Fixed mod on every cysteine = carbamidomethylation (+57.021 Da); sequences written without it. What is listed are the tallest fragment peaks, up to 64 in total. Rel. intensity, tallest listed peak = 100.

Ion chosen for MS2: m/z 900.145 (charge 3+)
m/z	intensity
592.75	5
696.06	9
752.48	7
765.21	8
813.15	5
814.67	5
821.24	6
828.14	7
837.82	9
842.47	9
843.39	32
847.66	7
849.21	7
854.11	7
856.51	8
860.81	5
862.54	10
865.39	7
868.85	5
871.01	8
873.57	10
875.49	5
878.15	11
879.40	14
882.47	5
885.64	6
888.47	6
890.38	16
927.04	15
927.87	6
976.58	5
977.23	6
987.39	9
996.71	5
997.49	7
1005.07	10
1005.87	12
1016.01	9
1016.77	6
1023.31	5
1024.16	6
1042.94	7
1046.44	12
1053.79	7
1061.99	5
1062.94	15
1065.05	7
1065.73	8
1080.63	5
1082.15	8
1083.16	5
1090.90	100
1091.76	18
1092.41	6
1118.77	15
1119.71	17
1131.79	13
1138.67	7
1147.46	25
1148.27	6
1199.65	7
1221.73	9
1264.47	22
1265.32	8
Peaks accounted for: y12^2 696.06; y13^2 752.48; y18^2 1005.07; y19^2 1062.94; y21^2 1147.46; y23^2 1264.47; y23^3 843.39; b21-H2O^2 or y20-H2O^2 1082.15; y20^2 or b21^2 1090.90
Proposed sequence: AVSFIGN(+0.98)GVVIHLPGLFEEAEKNEK (confidence 0.60); AVSFIGNGVVIHLPGLFEEAEKNEK isolated at M+1 (confidence 0.15)
Deamidation and a 13C precursor both add about 1 Da.
Precursor neutral mass: 2697.413 Da

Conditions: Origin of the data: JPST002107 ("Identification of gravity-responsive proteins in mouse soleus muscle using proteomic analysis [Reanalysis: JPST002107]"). The biological source of the sample is Mus musculus. The digestion used trypsin. Acquired on LTQ Orbitrap Elite with CID. Low-resolution MS/MS; allow 0.5 m/z on fragment masses.